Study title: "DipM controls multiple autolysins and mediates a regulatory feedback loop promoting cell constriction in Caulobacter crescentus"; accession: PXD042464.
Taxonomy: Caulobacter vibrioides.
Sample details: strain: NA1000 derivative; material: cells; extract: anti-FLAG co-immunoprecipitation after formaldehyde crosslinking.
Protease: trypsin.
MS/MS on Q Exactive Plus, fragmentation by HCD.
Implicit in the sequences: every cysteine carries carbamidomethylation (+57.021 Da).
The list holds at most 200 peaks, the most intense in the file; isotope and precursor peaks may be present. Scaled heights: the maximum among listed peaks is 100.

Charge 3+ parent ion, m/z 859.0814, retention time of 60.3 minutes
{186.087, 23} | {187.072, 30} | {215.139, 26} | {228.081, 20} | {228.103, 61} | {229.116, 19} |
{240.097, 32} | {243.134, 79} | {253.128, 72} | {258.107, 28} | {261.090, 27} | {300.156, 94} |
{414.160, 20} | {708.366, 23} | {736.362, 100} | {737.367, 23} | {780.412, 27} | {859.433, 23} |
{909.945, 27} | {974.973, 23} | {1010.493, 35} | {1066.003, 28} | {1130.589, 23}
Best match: ADLEQAEMEWLELEEKKENLAG (60%)
Explained peaks: b2 187.07, b3 300.16, y15 2+ 909.95, y10 1130.59